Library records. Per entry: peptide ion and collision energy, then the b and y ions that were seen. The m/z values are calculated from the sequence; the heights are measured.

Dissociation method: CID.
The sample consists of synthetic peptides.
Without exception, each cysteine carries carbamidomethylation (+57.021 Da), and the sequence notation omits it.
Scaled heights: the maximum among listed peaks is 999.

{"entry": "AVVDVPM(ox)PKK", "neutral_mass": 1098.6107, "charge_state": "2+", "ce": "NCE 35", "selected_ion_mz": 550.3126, "peak_mz": [1028.581, 953.512, 929.512, 830.444, 825.417, 728.365, 715.417, 616.349, 581.329, 519.296, 514.794, 484.277, 477.260, 465.260, 415.726, 385.208, 372.261, 358.212, 308.678, 275.208, 270.181, 171.113], "rel": [2, 55, 420, 527, 9, 51, 369, 873, 17, 309, 132, 224, 16, 999, 60, 368, 124, 125, 10, 7, 82, 127], "ann": ["y9", "b9", "y8", "y7", "b8", "b7", "y6", "y5", "b6", "y4", "y9^2", "b5", "b9^2", "y8^2", "y7^2", "b4", "y3", "y6^2", "y5^2", "y2", "b3", "b2"]}

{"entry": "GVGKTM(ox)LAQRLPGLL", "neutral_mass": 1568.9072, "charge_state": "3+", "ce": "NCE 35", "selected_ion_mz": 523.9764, "peak_mz": [1171.662, 1058.578, 980.625, 902.476, 867.541, 796.504, 774.418, 756.950, 719.914, 707.416, 703.381, 678.905, 668.445, 663.372, 634.861, 614.858, 590.297, 586.334, 564.334, 529.792, 512.344, 490.816, 451.742, 443.261, 434.274, 399.260, 387.713, 352.194, 342.214, 334.726, 302.207, 295.652, 245.186, 222.134, 214.119, 157.097], "rel": [1, 1, 1, 1, 5, 115, 8, 3, 999, 232, 14, 9, 21, 116, 17, 8, 8, 204, 2, 11, 20, 8, 27, 12, 13, 118, 92, 13, 5, 1, 3, 2, 10, 1, 1, 5], "ann": ["b11", "b10", "y9", "b9", "y8", "y7", "b8", "y14^2", "b14^2", "y13^2", "b7", "y12^2", "y6", "b13^2", "b12^2", "y11^2", "b6", "b11^2", "y10^2", "b10^2", "y5", "y9^2", "b9^2", "b5", "y8^2", "y4", "b8^2", "b7^2", "b4", "y6^2", "y3", "b6^2", "y2", "b5^2", "b3", "b2"]}

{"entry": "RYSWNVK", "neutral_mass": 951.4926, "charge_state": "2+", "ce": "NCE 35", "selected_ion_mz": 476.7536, "peak_mz": [806.394, 796.399, 707.326, 633.336, 593.283, 546.303, 407.204, 403.701, 398.703, 360.224, 354.167, 320.172, 317.171, 297.145, 246.181, 147.113], "rel": [999, 81, 988, 40, 137, 17, 85, 29, 2, 42, 85, 36, 1, 102, 118, 134], "ann": ["b6", "y6", "b5", "y5", "b4", "y4", "b3", "b6^2", "y6^2", "y3", "b5^2", "b2", "y5^2", "b4^2", "y2", "y1"]}

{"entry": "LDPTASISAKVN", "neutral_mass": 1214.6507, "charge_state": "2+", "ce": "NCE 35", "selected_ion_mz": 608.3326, "peak_mz": [1102.574, 1083.604, 987.547, 984.536, 890.494, 856.441, 789.446, 785.404, 718.409, 698.372, 631.377, 585.288, 551.791, 542.306, 518.293, 498.256, 494.277, 492.772, 445.751, 431.261, 427.219, 395.227, 360.224, 326.171, 316.192, 232.129, 229.118], "rel": [3, 159, 50, 36, 14, 26, 45, 31, 131, 93, 60, 51, 20, 101, 161, 77, 999, 8, 1, 50, 10, 1, 29, 1, 5, 16, 18], "ann": ["y11", "b11", "y10", "b10", "y9", "b9", "y8", "b8", "y7", "b7", "y6", "b6", "y11^2", "b11^2", "y5", "b5", "y10^2", "b10^2", "y9^2", "y4", "b4", "y8^2", "y3", "b3", "y6^2", "y2", "b2"]}

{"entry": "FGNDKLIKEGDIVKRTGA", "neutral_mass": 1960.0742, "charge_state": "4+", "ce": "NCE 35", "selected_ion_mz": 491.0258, "peak_mz": [1330.700, 1173.659, 1045.568, 1045.564, 916.525, 916.521, 907.510, 859.500, 857.486, 821.978, 788.430, 779.435, 764.464, 744.473, 715.388, 700.417, 675.346, 665.854, 643.875, 631.389, 624.683, 609.312, 605.676, 605.343, 587.333, 586.335, 551.798, 548.321, 532.320, 523.287, 523.285, 519.959, 509.979, 477.261, 467.280, 458.766, 458.764, 444.238, 434.167, 430.253, 429.586, 406.544, 404.225, 391.891, 372.740, 349.194, 349.193, 338.177, 319.140, 316.198, 306.180, 306.179, 287.171, 266.664, 248.829, 248.124, 211.134, 205.097, 178.112], "rel": [1, 1, 3, 3, 9, 9, 1, 1, 1, 8, 42, 2, 8, 14, 5, 76, 30, 33, 78, 65, 47, 111, 999, 999, 209, 302, 19, 70, 102, 99, 99, 7, 140, 35, 76, 51, 51, 9, 58, 63, 53, 9, 32, 31, 177, 5, 5, 3, 7, 25, 1, 1, 3, 22, 7, 2, 3, 22, 1], "ann": ["b12", "y11", "b9", "y10", "b8", "y9", "y17^2", "y8", "b15^2", "y15^2", "b7", "b14^2", "y14^2", "y7", "b13^2", "y13^2", "b6", "b12^2", "y12^2", "y6", "b17^3", "b11^2", "b16^3", "y17^3", "y11^2", "y16^3", "b10^2", "y15^3", "y5", "b9^2", "y10^2", "b14^3", "y14^3", "b13^3", "y13^3", "b8^2", "y9^2", "b12^3", "b4", "y8^2", "y12^3", "b11^3", "y4", "y11^3", "y7^2", "b9^3", "y10^3", "b6^2", "b3", "y6^2", "b8^3", "y9^3", "y8^3", "y5^2", "y7^3", "y3", "y6^3", "b2", "y5^3"]}

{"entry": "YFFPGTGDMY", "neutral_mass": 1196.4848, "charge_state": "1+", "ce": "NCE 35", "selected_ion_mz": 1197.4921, "peak_mz": [1034.429, 1016.418, 887.360, 885.378, 770.351, 740.292, 713.329, 643.239, 612.282, 586.218, 555.260, 485.170, 458.207, 428.149], "rel": [6, 109, 459, 41, 10, 999, 22, 9, 9, 10, 5, 1, 3, 95], "ann": ["y9", "b9", "y8", "b8", "b7", "y7", "b6", "y6", "b5", "y5", "b4", "y4", "b3", "y3"]}

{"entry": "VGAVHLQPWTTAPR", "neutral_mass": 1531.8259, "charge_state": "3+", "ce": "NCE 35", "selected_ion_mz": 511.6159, "peak_mz": [1206.638, 1190.632, 1089.584, 1069.579, 988.536, 956.495, 828.436, 802.457, 731.383, 717.386, 705.404, 688.875, 679.864, 653.357, 631.338, 603.823, 595.819, 545.304, 545.296, 535.293, 494.772, 478.751, 464.262, 444.257, 414.722, 401.732, 366.195, 353.206, 343.209, 327.203, 289.176, 273.156, 272.172, 232.634, 228.134, 222.632, 175.119, 172.108, 157.097], "rel": [1, 1, 6, 1, 33, 1, 78, 16, 43, 296, 593, 154, 58, 57, 25, 38, 44, 999, 999, 15, 483, 35, 40, 352, 836, 60, 7, 122, 94, 13, 3, 46, 40, 1, 17, 11, 13, 2, 14], "ann": ["y10", "b11", "b10", "y9", "b9", "y8", "y7", "b8", "y6", "y13^2", "b7", "y12^2", "b13^2", "y11^2", "b12^2", "y10^2", "b11^2", "y5", "b10^2", "y9^2", "b9^2", "y8^2", "b5", "y4", "y7^2", "b8^2", "y6^2", "b7^2", "y3", "b4", "b6^2", "y5^2", "y2", "b5^2", "b3", "y4^2", "y1", "y3^2", "b2"]}